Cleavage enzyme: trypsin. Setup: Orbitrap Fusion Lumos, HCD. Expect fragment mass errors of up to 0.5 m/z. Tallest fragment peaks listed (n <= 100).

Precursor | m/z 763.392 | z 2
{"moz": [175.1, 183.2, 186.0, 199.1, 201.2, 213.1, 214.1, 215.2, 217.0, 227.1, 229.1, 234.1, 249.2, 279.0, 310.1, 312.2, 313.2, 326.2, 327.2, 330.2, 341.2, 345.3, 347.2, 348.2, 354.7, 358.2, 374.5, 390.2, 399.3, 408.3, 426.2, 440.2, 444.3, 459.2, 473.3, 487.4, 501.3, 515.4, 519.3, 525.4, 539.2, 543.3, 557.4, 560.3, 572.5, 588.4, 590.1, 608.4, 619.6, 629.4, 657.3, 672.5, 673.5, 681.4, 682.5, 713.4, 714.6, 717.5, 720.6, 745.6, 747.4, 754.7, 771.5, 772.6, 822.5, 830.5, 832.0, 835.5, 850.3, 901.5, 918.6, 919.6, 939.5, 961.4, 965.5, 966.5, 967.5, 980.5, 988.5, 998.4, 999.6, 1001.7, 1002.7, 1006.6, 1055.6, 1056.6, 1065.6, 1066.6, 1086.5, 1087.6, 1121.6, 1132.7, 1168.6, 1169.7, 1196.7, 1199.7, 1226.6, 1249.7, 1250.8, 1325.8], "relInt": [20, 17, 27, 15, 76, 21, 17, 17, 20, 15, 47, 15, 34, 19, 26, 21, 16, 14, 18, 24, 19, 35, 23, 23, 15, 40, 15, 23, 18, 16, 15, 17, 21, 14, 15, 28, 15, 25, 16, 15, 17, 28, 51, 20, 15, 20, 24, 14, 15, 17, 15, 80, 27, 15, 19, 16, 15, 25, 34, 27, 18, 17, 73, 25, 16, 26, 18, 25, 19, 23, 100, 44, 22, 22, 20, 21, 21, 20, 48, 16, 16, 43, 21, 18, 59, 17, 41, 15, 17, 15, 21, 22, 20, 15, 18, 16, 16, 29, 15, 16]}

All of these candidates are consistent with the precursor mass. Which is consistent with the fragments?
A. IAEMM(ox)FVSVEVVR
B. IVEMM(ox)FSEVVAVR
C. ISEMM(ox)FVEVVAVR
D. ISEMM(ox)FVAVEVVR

Option C. Counting the matched b and y ions gives 1 for A, 8 for B, 13 for C and 10 for D.

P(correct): 98%
Fragment ions: {"175.1": "y1 +R", "345.3": "y3 +AV", "444.3": "y4 +V", "543.3": "y5 +V", "672.5": "y6 +E", "771.5": "y7 +V", "918.6": "y8 +F", "1065.6": "y9 +M(ox)", "1196.7": "y10 +M", "1325.8": "y11 +E", "201.2": "b2 +IS", "330.2": "b3 +E", "608.4": "b5 +MM(ox)", "525.4": "y5-H2O", "901.5": "y8-NH3", "183.2": "b2-H2O", "312.2": "b3-H2O", "965.5": "b8-H2O", "673.5": "y6 isotope", "772.6": "y7 isotope", "919.6": "y8 isotope", "1066.6": "y9 isotope"}